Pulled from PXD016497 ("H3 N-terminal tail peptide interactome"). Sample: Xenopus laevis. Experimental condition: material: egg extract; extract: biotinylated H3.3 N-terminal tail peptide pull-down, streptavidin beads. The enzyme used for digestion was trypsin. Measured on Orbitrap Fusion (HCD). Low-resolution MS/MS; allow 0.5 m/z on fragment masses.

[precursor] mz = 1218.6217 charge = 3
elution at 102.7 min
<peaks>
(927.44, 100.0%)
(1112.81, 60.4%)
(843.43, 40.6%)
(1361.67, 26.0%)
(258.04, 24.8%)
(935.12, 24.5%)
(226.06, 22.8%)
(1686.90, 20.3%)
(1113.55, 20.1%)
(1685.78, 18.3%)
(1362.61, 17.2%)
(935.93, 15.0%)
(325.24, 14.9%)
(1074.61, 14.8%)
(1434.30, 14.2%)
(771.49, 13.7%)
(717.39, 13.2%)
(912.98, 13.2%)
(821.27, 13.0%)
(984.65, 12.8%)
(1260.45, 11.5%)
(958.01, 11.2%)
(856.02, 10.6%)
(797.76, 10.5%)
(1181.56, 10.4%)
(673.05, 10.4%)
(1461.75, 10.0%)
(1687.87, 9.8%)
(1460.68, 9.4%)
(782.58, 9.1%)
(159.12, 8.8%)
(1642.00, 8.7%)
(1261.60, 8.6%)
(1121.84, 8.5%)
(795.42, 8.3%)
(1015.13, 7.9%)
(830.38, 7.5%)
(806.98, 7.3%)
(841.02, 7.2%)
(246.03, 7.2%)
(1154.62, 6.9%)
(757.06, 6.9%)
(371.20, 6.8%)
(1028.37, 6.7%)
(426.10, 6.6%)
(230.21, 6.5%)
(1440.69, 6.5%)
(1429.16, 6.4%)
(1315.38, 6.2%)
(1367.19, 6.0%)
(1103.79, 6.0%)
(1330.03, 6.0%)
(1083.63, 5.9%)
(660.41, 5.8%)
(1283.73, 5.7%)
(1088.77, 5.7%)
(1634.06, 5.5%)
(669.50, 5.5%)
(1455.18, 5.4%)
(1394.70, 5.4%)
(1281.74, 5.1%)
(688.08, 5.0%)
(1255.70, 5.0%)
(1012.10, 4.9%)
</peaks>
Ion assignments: 246.03 is y2; 660.41 is y6; 717.39 is y7; 830.38 is y8; 1074.61 is y10; 1260.45 is y11; 1361.67 is y12; 1460.68 is y13; 1685.78 is y15; 843.43 is y15++; 1642.00 is y30++; 258.04 is b2; 371.20 is b3; 1440.69 is b13; 771.49 is b14++; 821.27 is b15++; 935.12 is b17++; 984.65 is b18++; 927.44 is y9-H2O; 230.21 is a2; 1283.73 is a12; 159.12 is imm W; 1261.60 is y11 isotope; 1362.61 is y12 isotope; 1461.75 is y13 isotope; 1686.90 is y15 isotope
What it could be:
* WALSQSNPSALRETVVEVPQVTWEDIGGLEDVK picked at isotope +1 - probable, 90%
Elemental formula: C162H254N42O54
Intensity explained: 54%
Backbone bonds with an ion: 15 of 32